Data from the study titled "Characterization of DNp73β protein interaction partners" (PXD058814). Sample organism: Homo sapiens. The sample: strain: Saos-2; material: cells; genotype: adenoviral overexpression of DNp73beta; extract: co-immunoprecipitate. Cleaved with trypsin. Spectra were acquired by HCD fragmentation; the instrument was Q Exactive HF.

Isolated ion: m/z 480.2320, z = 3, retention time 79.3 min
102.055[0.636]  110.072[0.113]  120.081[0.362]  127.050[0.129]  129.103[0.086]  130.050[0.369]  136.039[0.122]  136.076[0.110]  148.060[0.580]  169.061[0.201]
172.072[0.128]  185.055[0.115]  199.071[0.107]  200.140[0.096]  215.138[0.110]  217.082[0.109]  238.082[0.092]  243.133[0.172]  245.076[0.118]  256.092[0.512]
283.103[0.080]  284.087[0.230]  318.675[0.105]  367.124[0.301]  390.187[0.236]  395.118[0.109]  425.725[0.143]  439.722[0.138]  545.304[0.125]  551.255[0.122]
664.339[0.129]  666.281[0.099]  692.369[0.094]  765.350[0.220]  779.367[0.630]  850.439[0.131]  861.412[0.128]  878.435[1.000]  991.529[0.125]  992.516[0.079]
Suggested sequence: LGEHNIDVLEGNE
Estimated probability: 99%
Could also be: nothing close
Modified residues: none
Elemental formula: C60H95N17O24
Theoretical neutral mass: 1437.6736 Da
Bonds covered: 6 of 12
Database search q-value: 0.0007
From protein: Trypsin (P00761)
Species: Sus scrofa
Neutral mass: 1437.674 Da
Termini: one end was not made by the enzyme
Order taken from the database: L1-N5, E10-N12
What each peak is: b8 = 878.435, Imm-E = 102.055, b7 = 779.367, y1 = 148.060, y1-H2O = 130.050, b7++ = 390.187, LE internal = 243.133, b8++ = 439.722, a8 = 850.439, b6 = 664.339, b8-NH3 = 861.412, GN internal = 172.072, b9 = 991.529, b5 = 551.255, y2-NH3 = 245.076, Imm-H = 110.072, LE-CO internal = 215.138